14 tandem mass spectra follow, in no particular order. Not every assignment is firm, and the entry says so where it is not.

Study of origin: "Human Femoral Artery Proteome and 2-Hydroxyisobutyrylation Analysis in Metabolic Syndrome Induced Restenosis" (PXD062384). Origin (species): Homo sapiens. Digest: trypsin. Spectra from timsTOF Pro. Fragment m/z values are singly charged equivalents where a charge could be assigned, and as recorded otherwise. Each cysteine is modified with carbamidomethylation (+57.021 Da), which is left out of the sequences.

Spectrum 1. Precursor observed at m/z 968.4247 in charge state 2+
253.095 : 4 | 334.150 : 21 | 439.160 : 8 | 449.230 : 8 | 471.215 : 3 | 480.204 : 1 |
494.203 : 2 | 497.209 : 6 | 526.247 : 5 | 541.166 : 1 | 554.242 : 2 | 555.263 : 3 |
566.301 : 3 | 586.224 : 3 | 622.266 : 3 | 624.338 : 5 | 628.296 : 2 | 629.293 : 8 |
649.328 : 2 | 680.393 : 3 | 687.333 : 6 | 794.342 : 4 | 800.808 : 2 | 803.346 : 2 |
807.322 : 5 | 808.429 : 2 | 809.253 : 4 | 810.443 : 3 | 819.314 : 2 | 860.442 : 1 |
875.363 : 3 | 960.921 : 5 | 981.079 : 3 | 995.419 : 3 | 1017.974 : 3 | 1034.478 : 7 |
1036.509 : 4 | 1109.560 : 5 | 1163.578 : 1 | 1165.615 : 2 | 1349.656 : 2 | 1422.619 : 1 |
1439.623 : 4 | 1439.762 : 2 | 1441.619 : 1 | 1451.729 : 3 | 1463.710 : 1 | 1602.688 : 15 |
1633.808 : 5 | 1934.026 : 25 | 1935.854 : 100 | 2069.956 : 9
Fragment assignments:
y5: 566.301
y7: 808.429
y14: 1439.623
y15: 1602.688
b2: 334.150
b3: 497.209
b4: 554.242
y9-NH3: 1034.478
y14-NH3: 1422.619
Candidate: FWYGGCGGNENKFGSQK (prob. 0.90)
Protein match: Collagen alpha-3(VI) chain (COL6A3, P12111)
Neutral mass: 1934.835 Da

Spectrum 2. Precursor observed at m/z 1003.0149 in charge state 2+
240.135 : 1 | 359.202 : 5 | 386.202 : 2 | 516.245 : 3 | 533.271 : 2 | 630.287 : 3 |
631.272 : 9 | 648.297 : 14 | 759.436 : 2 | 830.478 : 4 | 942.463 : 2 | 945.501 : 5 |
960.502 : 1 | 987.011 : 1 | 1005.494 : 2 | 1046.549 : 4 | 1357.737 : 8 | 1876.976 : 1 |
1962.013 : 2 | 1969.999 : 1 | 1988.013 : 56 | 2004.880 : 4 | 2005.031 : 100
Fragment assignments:
y3: 359.202
y7: 759.436
y8: 830.478
y9: 945.501
y10: 1046.549
y13: 1357.737
y17: 1876.976
b3: 386.202
b4: 533.271
b5: 648.297
b2-NH3: 240.135
b4-NH3: 516.245
b5-H2O: 630.287
b5-NH3: 631.272
b8-NH3: 942.463
prec: 2005.031
Candidate: QKEFDPTITDASLSLPSR (prob. 0.99)
Protein match: Caldesmon (CALD1, Q05682)
Neutral mass: 2004.015 Da

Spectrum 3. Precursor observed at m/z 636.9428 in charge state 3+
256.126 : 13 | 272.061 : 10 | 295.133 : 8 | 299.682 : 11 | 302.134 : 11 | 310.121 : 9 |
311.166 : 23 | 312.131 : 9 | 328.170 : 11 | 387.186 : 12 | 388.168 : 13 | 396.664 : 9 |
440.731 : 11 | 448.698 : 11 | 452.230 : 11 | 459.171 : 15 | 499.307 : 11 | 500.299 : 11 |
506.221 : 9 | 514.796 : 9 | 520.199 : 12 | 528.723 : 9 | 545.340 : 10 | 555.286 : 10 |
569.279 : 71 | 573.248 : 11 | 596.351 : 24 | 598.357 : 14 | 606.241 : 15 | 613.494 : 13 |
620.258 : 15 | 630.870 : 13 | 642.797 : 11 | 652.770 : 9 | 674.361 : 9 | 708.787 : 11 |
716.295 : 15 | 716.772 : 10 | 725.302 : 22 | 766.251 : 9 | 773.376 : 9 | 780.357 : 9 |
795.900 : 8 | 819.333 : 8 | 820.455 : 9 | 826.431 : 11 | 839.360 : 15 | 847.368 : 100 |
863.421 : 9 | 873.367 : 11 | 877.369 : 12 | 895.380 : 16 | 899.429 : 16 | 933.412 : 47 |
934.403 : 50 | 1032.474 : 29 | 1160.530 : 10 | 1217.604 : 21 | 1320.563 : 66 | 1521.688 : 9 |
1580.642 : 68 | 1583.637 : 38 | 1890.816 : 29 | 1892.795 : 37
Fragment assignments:
y4: 569.279
y6: 773.376
y6^2+: 387.186
y7: 933.412
y8: 1032.474
y9: 1160.530
y10: 1320.563
y11^2+: 725.302
y12: 1580.642
y13^2+: 847.368
b7: 877.369
y11-H2O^2+: 716.295
b3-H2O: 311.166
internal CQV: 388.168
Candidate: NTIMECQVCGFHEQR (prob. 0.99)
Protein match: Thrombospondin-3 (THBS3, P49746)
Neutral mass: 1907.807 Da

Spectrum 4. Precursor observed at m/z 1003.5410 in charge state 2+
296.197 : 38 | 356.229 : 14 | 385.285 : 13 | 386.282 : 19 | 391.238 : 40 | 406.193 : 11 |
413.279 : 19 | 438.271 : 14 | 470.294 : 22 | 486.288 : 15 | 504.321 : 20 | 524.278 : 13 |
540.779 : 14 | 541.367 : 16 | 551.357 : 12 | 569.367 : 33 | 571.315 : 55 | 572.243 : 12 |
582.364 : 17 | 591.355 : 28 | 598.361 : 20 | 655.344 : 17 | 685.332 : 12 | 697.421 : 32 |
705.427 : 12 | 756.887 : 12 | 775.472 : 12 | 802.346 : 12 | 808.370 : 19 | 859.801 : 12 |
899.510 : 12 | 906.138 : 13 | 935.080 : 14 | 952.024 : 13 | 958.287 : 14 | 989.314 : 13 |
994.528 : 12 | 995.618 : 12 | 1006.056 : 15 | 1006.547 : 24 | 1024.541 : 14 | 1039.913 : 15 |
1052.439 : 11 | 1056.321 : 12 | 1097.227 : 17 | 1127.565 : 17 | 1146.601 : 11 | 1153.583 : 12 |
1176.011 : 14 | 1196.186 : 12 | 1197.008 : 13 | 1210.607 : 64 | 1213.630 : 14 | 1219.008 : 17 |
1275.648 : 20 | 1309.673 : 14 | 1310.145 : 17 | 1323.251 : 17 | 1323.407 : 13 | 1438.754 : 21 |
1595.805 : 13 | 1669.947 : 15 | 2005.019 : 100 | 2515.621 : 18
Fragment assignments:
y3: 391.238
y4: 504.321
y5: 591.355
y7: 775.472
y9: 1006.547
y10: 1153.583
y11: 1210.607
y12: 1309.673
y12^2+: 655.344
b4: 413.279
b5: 470.294
b6: 569.367
b8: 697.421
y11-CH4SO: 1146.601
b3-H2O: 296.197
b6-H2O: 551.357
b13-H2O: 1213.630
prec-H2O^2+: 994.528
Candidate: ITVVGVGAVGM(ox)ACAISILMK (prob. 0.90)
Protein match: L-lactate dehydrogenase A chain (LDHA, P00338)
Neutral mass: 2005.067 Da

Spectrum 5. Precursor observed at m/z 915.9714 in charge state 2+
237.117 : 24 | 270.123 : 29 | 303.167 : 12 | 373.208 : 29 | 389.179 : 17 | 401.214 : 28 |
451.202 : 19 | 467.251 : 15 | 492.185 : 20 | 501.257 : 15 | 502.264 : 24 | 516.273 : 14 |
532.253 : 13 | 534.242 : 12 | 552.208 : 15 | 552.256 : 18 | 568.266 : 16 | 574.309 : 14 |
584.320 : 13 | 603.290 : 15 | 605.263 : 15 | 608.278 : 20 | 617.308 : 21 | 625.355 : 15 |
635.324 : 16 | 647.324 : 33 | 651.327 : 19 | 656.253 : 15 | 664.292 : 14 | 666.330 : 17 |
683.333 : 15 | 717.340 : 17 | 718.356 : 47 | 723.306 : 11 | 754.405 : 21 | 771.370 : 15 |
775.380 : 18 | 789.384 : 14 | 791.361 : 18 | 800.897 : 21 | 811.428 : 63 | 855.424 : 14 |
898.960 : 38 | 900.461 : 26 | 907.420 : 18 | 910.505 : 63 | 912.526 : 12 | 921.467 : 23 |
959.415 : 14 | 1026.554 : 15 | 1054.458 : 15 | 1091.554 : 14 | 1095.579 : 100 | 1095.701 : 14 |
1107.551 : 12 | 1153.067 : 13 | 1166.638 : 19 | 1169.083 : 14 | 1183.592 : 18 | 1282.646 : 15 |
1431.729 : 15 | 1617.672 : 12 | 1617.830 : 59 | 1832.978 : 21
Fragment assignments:
y5: 625.355
y6: 754.405
y7: 811.428
y8: 910.505
y10: 1095.579
y11: 1166.638
b3: 401.214
b4: 502.264
b5-H2O: 647.324
b6-H2O: 718.356
b7-H2O: 789.384
internal TWT: 389.179
Candidate: LTWTYAANVGEHDLLK (prob. 0.99)
Protein match: Intermembrane lipid transfer protein VPS13C (VPS13C, Q709C8)
Neutral mass: 1829.928 Da

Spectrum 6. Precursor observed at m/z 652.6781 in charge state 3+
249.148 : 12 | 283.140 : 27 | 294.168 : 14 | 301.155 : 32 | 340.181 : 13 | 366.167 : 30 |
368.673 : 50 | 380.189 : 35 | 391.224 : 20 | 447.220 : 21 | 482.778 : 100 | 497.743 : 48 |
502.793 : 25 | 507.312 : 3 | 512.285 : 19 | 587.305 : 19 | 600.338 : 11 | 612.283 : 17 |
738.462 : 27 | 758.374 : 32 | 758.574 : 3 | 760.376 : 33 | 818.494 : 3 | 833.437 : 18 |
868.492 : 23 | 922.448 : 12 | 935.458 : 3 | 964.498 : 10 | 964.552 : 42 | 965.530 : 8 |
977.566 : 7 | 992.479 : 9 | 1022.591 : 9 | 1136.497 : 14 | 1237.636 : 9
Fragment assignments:
y8^2+: 447.220
y9: 992.479
y14^2+: 758.374
b8: 964.552
b8^2+: 482.778
b7-H2O: 833.437
Candidate: RQRHSVSIVETNLGM(ox)GR (prob. 0.60)
Neutral mass: 1955.012 Da

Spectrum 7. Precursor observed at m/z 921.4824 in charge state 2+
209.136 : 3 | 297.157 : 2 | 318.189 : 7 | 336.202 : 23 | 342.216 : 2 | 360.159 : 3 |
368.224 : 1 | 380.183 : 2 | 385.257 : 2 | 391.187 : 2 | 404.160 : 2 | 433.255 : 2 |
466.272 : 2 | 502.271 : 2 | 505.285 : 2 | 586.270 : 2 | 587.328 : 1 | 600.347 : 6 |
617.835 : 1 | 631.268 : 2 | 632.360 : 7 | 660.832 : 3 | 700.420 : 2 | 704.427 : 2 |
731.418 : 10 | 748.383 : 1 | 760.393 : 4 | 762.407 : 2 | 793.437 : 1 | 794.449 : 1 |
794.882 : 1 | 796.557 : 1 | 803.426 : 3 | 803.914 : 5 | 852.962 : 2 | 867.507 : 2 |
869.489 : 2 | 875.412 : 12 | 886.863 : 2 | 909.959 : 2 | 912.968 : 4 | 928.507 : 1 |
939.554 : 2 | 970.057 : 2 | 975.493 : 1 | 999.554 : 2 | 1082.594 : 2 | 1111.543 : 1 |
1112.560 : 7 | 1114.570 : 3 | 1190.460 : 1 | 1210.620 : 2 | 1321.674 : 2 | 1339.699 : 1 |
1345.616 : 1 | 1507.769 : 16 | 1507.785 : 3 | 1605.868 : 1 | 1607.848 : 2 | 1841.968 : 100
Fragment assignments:
y7: 731.418
b5: 632.360
b8: 1111.543
b9: 1210.620
b12-H2O: 1507.769
prec-NH3^2+: 912.968
prec: 1841.968
Candidate: QALRYYRCVVSEGLK (prob. 0.60)
Neutral mass: 1840.950 Da

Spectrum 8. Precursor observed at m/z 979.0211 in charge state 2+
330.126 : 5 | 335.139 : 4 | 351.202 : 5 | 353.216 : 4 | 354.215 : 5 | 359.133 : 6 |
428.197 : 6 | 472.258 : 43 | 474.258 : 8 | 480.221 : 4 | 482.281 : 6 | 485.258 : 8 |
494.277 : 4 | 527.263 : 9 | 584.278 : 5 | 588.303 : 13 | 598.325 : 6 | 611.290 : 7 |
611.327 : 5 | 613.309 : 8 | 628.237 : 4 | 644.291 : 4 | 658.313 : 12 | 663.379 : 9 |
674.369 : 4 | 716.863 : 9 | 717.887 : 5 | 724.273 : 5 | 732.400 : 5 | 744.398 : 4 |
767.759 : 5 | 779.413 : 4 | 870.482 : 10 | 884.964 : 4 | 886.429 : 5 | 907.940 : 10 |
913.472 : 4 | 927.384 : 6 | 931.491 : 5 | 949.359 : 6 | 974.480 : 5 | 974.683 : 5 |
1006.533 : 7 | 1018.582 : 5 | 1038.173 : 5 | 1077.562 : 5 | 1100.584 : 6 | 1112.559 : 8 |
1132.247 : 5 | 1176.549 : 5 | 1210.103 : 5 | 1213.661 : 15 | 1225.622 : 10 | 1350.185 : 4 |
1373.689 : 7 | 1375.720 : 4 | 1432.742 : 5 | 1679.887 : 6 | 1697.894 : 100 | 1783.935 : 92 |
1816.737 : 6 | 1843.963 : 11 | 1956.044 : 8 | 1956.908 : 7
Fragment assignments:
y4: 472.258
y8: 870.482
y10: 1100.584
y11: 1213.661
y17: 1843.963
b7: 744.398
b16: 1679.887
y11-H2O^2+: 598.325
y17-H2O^2+: 913.472
b6-H2O: 613.309
Candidate: IFPGDTILETGEVIPPMK (prob. 0.90)
Protein match: NADH dehydrogenase [ubiquinone] 1 beta subcomplex subunit 6 (NDUFB6, O95139)
Neutral mass: 1956.028 Da

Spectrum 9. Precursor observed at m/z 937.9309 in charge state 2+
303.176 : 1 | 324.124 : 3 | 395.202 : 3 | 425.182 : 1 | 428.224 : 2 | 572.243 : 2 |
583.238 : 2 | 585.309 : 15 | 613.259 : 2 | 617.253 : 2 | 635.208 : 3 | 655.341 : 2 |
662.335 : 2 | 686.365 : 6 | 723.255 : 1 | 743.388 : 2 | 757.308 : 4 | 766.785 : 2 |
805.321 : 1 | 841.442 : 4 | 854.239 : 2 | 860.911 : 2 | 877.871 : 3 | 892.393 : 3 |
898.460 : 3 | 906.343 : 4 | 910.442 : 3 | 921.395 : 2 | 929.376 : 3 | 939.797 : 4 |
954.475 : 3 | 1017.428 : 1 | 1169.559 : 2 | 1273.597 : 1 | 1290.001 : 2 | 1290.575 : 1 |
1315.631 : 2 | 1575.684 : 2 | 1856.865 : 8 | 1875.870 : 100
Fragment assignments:
y2: 303.176
y6: 585.309
y7: 686.365
y8: 743.388
y11: 954.475
y14: 1169.559
b12: 921.395
b17: 1290.575
b14-H2O: 1017.428
Candidate: GSGTGTTGSSGAGGPGTPGGAQR (prob. 0.90)
Protein match: Ras-interacting protein 1 (RASIP1, Q5U651)
Neutral mass: 1873.847 Da

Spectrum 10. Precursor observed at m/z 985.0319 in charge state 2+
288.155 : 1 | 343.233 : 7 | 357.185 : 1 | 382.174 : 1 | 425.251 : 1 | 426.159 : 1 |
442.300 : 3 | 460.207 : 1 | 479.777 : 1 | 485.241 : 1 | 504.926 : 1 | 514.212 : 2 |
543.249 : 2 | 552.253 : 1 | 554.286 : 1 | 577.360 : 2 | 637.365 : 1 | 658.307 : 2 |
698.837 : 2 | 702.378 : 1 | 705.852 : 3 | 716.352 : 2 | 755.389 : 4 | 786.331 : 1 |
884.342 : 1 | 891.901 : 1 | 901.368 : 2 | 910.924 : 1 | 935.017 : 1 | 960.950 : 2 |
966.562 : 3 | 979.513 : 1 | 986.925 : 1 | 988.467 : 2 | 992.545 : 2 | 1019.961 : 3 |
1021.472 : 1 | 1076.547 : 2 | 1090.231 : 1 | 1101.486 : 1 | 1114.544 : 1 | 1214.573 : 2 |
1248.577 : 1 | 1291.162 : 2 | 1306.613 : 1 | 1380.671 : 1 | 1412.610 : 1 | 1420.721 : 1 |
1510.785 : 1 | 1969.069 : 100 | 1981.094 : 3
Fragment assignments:
y3: 343.233
y4: 442.300
b3: 357.185
b4: 485.241
b7: 786.331
b8: 901.368
b10: 1101.486
b11: 1214.573
b8-NH3: 884.342
b13-H2O^2+: 705.852
b14-H2O^2+: 755.389
Candidate: RAEQEGDDSLLITVVPVK (prob. 0.90)
Protein match: Isoform 2 of Nexilin (NEXN, Q0ZGT2-2)
Neutral mass: 1968.049 Da

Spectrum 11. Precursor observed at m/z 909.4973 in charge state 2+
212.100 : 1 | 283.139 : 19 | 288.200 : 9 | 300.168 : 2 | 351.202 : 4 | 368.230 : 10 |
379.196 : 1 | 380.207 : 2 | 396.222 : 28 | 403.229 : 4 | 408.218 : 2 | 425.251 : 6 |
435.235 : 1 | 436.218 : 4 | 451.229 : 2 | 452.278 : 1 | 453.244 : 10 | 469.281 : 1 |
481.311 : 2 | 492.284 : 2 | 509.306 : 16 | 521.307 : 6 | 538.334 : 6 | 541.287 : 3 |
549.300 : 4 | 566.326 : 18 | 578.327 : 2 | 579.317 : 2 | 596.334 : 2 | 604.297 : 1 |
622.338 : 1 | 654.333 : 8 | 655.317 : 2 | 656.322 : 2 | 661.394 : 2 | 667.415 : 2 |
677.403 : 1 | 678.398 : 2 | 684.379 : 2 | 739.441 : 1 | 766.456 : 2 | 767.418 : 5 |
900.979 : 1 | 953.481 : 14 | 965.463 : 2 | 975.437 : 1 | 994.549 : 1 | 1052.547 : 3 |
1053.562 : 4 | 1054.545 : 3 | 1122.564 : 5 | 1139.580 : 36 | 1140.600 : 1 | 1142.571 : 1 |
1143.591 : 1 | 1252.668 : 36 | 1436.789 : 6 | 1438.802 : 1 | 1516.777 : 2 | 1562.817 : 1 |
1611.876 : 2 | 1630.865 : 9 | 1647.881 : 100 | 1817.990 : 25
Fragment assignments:
y2: 288.200
y3: 403.229
y5: 654.333
y6: 767.418
y8: 953.481
y9: 1052.547
y10: 1139.580
y11: 1252.668
y13: 1436.789
y15: 1647.881
b5: 453.244
b6: 566.326
b8: 766.456
b10: 994.549
y10-NH3: 1122.564
y15-NH3: 1630.865
b5-H2O: 435.235
b5-NH3: 436.218
b6-NH3: 549.300
b7-H2O: 661.394
a5: 425.251
a6: 538.334
prec-NH3^2+: 900.979
prec: 1817.990
internal PNA: 283.139
internal IPNA: 396.222
internal PNAII: 509.306
Candidate: GIPNAIISVEGINHDIR (prob. 0.99)
Protein match: Inactive carboxypeptidase-like protein X2 (CPXM2, Q8N436)
Neutral mass: 1816.980 Da

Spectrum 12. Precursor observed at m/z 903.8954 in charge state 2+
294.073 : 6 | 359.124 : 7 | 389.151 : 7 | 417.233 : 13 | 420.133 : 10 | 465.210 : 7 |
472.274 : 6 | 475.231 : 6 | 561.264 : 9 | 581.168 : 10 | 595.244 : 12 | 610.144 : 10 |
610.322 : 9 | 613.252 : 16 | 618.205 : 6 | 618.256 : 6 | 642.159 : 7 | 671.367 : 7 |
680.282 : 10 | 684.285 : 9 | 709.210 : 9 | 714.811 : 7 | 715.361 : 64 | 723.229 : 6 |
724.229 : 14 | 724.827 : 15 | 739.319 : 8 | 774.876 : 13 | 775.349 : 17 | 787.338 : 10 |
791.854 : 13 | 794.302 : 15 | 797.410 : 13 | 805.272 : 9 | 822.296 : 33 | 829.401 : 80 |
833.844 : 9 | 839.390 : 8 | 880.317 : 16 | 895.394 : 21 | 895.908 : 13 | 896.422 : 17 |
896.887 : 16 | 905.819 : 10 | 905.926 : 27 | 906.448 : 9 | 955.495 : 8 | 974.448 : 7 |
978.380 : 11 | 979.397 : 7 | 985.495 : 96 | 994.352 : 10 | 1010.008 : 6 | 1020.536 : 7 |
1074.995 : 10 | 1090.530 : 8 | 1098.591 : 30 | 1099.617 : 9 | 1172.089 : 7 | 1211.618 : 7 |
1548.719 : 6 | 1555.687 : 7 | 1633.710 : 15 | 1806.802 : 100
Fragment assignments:
y6: 715.361
y7: 829.401
y9: 985.495
y10: 1098.591
b3: 420.133
b5: 709.210
b6: 822.296
b8: 978.380
a6: 794.302
prec-NH3^2+: 895.394
internal CCCE: 610.144
Candidate: VCCCELGVNPDQVEK (prob. 0.90)
Protein match: Ankyrin repeat domain-containing protein 40 (ANKRD40, Q6AI12)
Neutral mass: 1805.776 Da

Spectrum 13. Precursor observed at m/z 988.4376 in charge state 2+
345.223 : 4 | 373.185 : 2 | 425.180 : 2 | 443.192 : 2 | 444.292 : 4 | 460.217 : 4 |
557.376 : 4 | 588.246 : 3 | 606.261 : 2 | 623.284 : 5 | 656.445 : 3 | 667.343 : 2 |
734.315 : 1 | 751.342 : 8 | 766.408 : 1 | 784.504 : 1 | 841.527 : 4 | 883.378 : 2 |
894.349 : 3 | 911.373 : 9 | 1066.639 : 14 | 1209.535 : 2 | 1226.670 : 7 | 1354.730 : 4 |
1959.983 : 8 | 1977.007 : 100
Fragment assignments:
y5: 667.343
y6: 766.408
Candidate: TM(ox)EDSCELDLVYVTER (prob. 0.60)
Neutral mass: 1974.861 Da

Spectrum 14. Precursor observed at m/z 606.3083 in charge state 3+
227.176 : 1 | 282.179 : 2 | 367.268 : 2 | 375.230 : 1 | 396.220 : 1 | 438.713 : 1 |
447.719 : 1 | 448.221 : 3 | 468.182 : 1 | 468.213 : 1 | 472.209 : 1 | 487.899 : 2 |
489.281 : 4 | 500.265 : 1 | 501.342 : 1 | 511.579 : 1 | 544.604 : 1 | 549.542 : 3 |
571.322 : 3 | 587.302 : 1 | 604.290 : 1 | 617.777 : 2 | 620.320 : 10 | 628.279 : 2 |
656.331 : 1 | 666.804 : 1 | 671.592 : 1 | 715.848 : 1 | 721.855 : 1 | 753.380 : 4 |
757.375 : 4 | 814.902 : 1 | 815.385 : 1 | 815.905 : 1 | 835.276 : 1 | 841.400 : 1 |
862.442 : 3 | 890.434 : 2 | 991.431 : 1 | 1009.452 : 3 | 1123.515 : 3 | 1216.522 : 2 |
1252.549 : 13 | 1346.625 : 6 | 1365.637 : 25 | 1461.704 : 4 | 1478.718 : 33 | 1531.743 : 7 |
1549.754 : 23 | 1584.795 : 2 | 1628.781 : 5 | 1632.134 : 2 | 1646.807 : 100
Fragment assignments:
y3: 375.230
y4: 489.281
y5: 620.320
y6: 757.375
y7^2+: 447.719
y8: 1009.452
y9: 1123.515
y10: 1252.549
y11: 1365.637
y12: 1478.718
y13: 1549.754
y14: 1646.807
y15^3+: 587.302
b13^2+: 721.855
y7-H2O^2+: 438.713
y10-H2O^2+: 617.777
y12-NH3: 1461.704
y13-H2O: 1531.743
y14-H2O: 1628.781
y14-H2O^2+: 814.902
y14-NH3^2+: 815.385
internal LI: 227.176
internal IPA: 282.179
Candidate: GIPALIENDHHMNSIR (prob. 0.99)
Protein match: Glycogen debranching enzyme (AGL, P35573)
Neutral mass: 1815.903 Da